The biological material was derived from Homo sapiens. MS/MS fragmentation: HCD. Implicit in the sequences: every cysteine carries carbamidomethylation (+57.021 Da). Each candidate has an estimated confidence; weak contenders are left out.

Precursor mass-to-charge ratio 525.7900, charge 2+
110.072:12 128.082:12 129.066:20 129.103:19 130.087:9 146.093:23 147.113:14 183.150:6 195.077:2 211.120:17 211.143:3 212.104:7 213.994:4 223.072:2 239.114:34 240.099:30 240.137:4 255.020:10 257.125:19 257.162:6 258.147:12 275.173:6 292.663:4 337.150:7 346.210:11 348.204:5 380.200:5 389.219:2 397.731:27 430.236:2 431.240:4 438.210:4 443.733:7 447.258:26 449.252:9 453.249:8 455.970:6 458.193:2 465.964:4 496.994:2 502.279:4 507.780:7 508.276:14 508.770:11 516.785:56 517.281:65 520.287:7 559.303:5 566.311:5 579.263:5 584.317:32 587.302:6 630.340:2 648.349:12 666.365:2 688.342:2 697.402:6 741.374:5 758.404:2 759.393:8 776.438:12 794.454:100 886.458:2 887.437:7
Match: QQPLHTAQK
Confidence: 99%
Close rivals: none in contention
Elemental formula: C45H75N15O14
Calculated monoisotopic mass: 1049.5618 Da
Error: +3.5 ppm
Share of listed intensity explained: 76%
Bonds covered: 7 of 8
Protein: Glutamyl-tRNA(Gln) amidotransferase subunit B, mitochondrial (GATB, O75879)
Residues: 47-55
Protein's organism: Homo sapiens
Residues whose order the peaks leave open: none
Peak labels: 794.454 is y7+, 517.281 is prec-NH3++, 516.785 is prec-H2O++, 239.114 is b2-H2O+, 584.317 is y5+, 240.099 is b2-NH3+, 397.731 is y7++, 447.258 is y4+, 129.103 is y1-H2O+, 257.125 is b2+, 147.113 is y1+, 110.072 is H immonium, 648.349 is int. PLHTAQ, 776.438 is y7-H2O+, 258.147 is y2-NH3+, 346.210 is y3+, 130.087 is y1-NH3+, 449.252 is b4-H2O+, 453.249 is y8-NH3++, 887.437 is b8-NH3+, 520.287 is int. PLHTA, 337.150 is b3-NH3+, 443.733 is b8-H2O++, 257.162 is y2-H2O+, 183.150 is int. PL-CO, 697.402 is y6+, 275.173 is y2+, 348.204 is int. PLH, 566.311 is y5-H2O+, 292.663 is y5++, 438.210 is int. HTAQ, 211.143 is int. PL, 389.219 is y7-NH3++, 688.342 is b6-NH3+, 758.404 is b7-H2O+, 430.236 is y4-NH3+, 886.458 is b8-H2O+